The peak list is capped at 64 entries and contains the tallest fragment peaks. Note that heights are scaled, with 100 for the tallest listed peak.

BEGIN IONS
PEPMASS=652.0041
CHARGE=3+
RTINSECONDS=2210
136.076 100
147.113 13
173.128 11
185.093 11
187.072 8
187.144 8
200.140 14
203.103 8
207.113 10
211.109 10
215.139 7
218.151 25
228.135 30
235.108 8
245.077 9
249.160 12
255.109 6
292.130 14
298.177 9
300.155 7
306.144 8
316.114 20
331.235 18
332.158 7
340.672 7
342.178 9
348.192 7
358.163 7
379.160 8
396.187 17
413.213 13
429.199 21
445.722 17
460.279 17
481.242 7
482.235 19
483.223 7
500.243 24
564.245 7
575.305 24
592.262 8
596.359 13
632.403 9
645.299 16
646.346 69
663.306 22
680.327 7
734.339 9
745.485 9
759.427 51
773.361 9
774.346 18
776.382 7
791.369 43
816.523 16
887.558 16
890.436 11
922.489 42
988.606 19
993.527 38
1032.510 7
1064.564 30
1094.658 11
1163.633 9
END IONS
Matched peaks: 147.113 (y1) | 663.306 (y6) | 332.158 (y6²⁺) | 734.339 (y7) | 791.369 (y8) | 396.187 (y8²⁺) | 481.242 (y10²⁺) | 1032.510 (y11) | 922.489 (b9) | 993.527 (b10) | 1163.633 (b12) | 646.346 (b14²⁺) | 645.299 (y6-H2O) | 773.361 (y8-H2O) | 774.346 (y8-NH3) | 890.436 (y19-H2O²⁺) | 228.135 (VAG internal)
Peptide candidates: {"RSGGSRAHLAVAGAANM(ox)SPK": "80%", "RSGGSRAHLAAVGAANM(ox)SPK": "5%"}
Two adjacent residues could be the other way round.

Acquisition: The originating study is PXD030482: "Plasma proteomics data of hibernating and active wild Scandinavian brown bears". This one is from Ursus arctos arctos. The sample: material: blood plasma (EDTA); extract: 50K MWCO filter permeate. Protease for the digest: trypsin. Recorded with HCD fragmentation (instrument: Q Exactive HF).